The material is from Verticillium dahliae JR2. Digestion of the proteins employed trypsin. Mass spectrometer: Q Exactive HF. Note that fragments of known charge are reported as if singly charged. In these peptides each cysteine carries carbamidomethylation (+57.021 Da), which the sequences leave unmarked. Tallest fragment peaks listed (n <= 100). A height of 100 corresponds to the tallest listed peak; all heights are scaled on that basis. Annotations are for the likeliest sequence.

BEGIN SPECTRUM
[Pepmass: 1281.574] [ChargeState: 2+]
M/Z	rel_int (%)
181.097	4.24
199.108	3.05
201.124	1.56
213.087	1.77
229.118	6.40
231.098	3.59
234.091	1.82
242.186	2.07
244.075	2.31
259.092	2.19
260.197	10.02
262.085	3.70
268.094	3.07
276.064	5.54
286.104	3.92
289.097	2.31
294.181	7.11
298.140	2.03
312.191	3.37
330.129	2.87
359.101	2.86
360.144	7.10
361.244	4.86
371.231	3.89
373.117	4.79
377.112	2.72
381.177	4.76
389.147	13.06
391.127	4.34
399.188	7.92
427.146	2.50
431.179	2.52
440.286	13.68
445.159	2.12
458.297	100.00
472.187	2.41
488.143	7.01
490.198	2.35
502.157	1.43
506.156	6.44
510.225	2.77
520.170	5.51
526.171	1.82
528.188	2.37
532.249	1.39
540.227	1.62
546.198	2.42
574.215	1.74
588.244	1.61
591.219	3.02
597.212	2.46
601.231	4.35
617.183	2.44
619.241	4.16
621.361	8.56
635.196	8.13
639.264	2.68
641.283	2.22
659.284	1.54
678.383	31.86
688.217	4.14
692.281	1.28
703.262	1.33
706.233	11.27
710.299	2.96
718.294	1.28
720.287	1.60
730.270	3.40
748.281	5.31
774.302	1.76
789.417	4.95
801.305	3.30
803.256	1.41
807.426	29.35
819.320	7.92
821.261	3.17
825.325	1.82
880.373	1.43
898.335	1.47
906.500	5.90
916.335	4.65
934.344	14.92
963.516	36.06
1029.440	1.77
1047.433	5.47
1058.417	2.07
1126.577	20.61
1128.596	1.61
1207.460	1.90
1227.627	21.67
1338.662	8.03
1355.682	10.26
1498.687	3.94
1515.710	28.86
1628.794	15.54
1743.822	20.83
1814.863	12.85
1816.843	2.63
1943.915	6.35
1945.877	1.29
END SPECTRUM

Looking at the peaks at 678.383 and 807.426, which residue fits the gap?
With a residue mass of 129.043, glutamate (E) matches the gap of 129.043.

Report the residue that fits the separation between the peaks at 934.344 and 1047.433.
That is a gap of 113.089, so it matches leucine or isoleucine (L/I) (residue mass 113.084).

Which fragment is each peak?
- y2 +LK, 260.20
- y3 +T, 361.24
- y4 +P, 458.30
- y5 +Y, 621.36
- y6 +G, 678.38
- y7 +E, 807.43
- y8 +V, 906.50
- y9 +G, 963.52
- y10 +Y, 1126.58
- y11 +T, 1227.63
- y12 +Q, 1355.68
- y13 +C, 1515.71
- y14 +L, 1628.79
- y15 +D, 1743.82
- y16 +A, 1814.86
- y17 +E, 1943.92
- b2 +ID, 229.12
- b3 +C, 389.15
- b4 +T, 490.20
- b5 +E, 619.24
- b6 +E, 748.28
- b7 +A, 819.32
- b8 +D, 934.34
- b9 +L, 1047.43
- b10 +C, 1207.46
- y2-18, 242.19
- y4-18, 440.29
- y7-18, 789.42
- y12-17, 1338.66
- y13-17, 1498.69
- b4-18, 472.19
- b5-18, 601.23
- b6-18, 730.27
- b7-18, 801.31
- b8-18, 916.34
- a2, 201.12
- a6, 720.29
- internal PT-18, 181.10
- internal PT, 199.11
- internal TE-18, 213.09
- internal TE, 231.10
- internal CT-28, 234.09
- internal CT-18, 244.08
- internal EE, 259.09
- internal CT, 262.09
- internal DC, 276.06
- internal CQ, 289.10
- internal PTL-18, 294.18
- internal PTL, 312.19
- internal EEA, 330.13
- internal DCT-18, 359.10
- internal CTE-18, 373.12
- internal DCT, 377.11
- internal CTE, 391.13
- internal TEEA, 431.18
- internal EEAD, 445.16
- internal DCTE, 506.16
- internal CTEE, 520.17

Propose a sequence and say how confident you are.
* IDCTEEADLCQTYGVEGYPTLK: very high